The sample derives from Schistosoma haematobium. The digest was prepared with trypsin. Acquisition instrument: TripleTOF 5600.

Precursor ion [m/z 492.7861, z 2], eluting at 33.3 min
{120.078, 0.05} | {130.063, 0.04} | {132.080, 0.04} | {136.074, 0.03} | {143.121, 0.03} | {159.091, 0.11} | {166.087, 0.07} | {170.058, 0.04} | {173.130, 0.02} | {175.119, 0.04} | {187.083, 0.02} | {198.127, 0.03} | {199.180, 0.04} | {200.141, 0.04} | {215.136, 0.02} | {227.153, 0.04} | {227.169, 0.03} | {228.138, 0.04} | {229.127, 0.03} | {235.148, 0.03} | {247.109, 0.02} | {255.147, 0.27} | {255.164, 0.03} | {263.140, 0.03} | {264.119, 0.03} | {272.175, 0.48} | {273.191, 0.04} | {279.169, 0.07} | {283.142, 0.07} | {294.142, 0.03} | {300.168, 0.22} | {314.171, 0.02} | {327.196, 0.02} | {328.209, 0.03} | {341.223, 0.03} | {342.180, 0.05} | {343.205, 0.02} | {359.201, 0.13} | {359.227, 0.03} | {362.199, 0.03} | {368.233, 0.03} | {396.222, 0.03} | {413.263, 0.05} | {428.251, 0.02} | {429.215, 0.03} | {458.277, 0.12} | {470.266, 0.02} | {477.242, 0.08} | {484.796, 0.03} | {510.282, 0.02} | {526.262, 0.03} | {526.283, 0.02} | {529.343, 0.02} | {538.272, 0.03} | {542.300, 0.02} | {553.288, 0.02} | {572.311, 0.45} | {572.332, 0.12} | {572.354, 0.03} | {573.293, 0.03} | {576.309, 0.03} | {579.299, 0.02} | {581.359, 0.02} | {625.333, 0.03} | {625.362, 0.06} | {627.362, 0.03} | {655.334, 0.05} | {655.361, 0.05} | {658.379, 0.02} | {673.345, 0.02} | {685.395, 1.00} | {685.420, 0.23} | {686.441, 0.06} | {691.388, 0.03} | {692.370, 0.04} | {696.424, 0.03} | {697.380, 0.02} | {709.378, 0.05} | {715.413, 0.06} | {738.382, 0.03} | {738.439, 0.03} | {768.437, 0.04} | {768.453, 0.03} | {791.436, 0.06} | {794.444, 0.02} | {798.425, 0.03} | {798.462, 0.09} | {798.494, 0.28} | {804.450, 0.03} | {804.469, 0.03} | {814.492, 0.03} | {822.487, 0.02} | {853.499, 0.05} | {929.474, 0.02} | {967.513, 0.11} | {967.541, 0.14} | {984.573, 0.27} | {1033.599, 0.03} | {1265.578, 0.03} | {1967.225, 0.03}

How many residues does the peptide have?
Number of residues: 8.

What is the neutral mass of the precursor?
983.558 Da [(m/z − 1.00728) × 2].

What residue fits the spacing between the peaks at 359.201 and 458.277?
The match is valine (V): gap 99.076, residue mass 99.068.

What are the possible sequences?
- WLINVSPR, 0.99

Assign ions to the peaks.
- 685.395: y6
- 272.175: y2
- 572.311: y5
- 798.494: y7
- 255.147: y2-NH3
- 300.168: b2
- 359.201: y3
- 458.277: y4
- 159.091: W immonium
- 342.180: y3-NH3
- 175.119: y1
- 343.205: y6^2